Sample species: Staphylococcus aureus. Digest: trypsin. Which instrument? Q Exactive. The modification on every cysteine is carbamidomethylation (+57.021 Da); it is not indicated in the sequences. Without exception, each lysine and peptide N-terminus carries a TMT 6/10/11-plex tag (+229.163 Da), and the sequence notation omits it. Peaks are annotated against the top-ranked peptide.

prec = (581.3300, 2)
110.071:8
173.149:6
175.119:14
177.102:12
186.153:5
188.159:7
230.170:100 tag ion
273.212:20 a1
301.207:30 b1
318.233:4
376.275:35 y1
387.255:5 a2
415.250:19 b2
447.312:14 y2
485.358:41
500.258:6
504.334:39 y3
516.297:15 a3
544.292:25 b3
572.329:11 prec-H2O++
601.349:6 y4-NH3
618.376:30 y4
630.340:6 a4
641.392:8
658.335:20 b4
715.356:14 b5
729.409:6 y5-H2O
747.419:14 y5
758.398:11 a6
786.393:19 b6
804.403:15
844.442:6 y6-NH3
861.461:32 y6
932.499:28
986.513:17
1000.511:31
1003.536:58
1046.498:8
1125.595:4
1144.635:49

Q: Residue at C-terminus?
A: It is lysine (K).

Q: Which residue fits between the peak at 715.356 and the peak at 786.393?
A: The gap comes to 71.037. The residue that fits is alanine (A), residue mass 71.037.

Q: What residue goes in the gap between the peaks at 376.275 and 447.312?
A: The gap is 71.037, which matches alanine (A), residue mass 71.037.

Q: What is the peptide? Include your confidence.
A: ANENGAK (confidence 90%)

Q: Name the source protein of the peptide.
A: Mercuric reductase (merA, P0A0E5), residues 104 to 110; it is shared, with other genes numbering 2.